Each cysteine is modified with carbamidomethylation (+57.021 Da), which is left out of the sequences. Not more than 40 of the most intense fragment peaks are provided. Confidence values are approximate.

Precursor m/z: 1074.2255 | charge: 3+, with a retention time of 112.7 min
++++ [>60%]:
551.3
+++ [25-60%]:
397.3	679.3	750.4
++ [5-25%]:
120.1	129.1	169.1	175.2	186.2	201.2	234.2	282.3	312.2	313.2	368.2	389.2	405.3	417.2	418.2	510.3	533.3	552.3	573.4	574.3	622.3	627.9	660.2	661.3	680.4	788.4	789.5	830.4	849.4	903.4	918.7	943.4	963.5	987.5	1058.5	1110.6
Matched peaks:
m/z 120.1: F immonium
m/z 129.1: y1-18
m/z 234.2: y2
m/z 397.3: y3
m/z 533.3: y5-18
m/z 551.3: y5
m/z 552.3: y5 isotope
m/z 622.3: y6
m/z 679.3: y7
m/z 680.4: y7 isotope
m/z 750.4: y8
m/z 830.4: b7
m/z 849.4: y9
m/z 918.7: y18^2
m/z 943.4: b8
m/z 963.5: y10
m/z 1058.5: b9
m/z 1110.6: y11
ID: KEEQTTLLDLTLPALDLSEFNVAGAPGYSK
Reliability: 0.90
Mods: none
Calculated mass: 3219.6551 Da
Share of listed intensity explained: 62%
Bond coverage: 13 of 29
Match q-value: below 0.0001

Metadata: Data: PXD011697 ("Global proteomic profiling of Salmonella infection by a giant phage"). organism=Salmonella phage SPN3US. Recorded for this sample: material: cells; medium: M9CA medium with glucose. The protease used was trypsin. MS/MS acquired on Orbitrap Fusion Lumos. Fragment masses are of low resolution, good to about 0.5 m/z.